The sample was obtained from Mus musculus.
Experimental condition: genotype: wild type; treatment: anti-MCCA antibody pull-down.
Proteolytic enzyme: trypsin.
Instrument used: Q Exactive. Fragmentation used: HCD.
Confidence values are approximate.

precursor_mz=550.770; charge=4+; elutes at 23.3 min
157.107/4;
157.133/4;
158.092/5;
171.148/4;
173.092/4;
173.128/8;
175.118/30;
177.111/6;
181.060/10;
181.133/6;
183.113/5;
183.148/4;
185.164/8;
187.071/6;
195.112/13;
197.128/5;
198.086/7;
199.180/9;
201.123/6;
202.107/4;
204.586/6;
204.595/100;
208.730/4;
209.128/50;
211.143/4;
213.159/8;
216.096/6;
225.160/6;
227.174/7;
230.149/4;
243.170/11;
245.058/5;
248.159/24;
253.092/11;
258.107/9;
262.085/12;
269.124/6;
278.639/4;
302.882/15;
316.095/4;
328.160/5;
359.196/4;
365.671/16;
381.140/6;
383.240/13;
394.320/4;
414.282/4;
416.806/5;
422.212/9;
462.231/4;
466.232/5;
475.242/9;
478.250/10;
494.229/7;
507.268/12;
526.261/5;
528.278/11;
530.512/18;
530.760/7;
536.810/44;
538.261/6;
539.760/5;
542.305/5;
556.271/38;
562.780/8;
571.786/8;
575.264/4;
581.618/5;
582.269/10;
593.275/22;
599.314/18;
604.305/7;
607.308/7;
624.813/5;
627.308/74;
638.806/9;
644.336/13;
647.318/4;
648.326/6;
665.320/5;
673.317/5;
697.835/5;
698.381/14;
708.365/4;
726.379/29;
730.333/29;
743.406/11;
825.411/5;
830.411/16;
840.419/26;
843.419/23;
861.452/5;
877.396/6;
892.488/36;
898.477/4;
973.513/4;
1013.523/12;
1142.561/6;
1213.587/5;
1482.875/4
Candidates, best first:
#1 [Acetyl]-ERVEAVNM[Oxidation]AEGIIHDTETK (prob. 70%)
Precursor neutral mass: 2199.051 Da
Peak labels:
y(2)-18: 230.149
y(2): 248.159
internal AEG: 258.107
b(4)^2: 278.639
b(2): 328.160
y(6)^2: 365.671
y(7)^2: 422.212
y(4): 478.250
b(8)^2: 494.229
y(9)^2: 507.268
a(4): 528.278
b(4)-18: 538.261
b(4): 556.271
y(10)-18^2: 562.780
y(10)^2: 571.786
y(5)-18: 575.264
y(5): 593.275
a(5): 599.314
y(11)^2: 607.308
b(5): 627.308
a(6): 698.381
b(6)-18: 708.365
b(6): 726.379
y(6): 730.333
y(7)-18: 825.411
b(7): 840.419
y(7): 843.419
y(9): 1013.523
y(10): 1142.561